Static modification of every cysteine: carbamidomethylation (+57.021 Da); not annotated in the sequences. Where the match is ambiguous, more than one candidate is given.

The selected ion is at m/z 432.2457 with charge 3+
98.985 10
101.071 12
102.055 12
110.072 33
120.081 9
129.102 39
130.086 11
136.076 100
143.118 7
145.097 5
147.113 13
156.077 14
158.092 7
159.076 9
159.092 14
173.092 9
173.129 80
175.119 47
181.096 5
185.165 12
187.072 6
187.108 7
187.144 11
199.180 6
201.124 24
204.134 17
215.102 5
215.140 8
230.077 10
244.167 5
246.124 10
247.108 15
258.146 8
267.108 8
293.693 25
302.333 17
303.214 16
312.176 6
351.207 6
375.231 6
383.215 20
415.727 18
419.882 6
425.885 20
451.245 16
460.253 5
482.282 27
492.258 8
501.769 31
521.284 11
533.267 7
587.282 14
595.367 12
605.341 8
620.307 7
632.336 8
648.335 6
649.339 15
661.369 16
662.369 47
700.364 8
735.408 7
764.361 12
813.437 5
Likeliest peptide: KSNDAALLVAHR
Confidence: firm, 99%
Molecular formula: C55H95N19O17; Matched intensity: 18%; Backbone bonds with an ion: 6 of 11; Precursor neutral mass: 1293.715 Da; Stretches of unproven order: K1-A6
Fragment annotation:
- 175.119: y1
- 312.176: y2
- 383.215: y3
- 482.282: y4
- 595.367: y5
- 587.282: b6
- 700.364: b7
- 813.437: b8
- 158.092: y1-NH3
- 110.072: imm H

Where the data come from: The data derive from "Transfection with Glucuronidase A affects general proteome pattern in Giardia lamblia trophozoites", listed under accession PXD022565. Taxon: Giardia duodenalis assemblage B. Recorded for this sample: strain: WBC6; material: trophozoites; genotype: wild type (untransfected); medium: modified TYI-S-33. Proteins were proteolysed with trypsin. How were the spectra acquired? On Q Exactive HF, using HCD.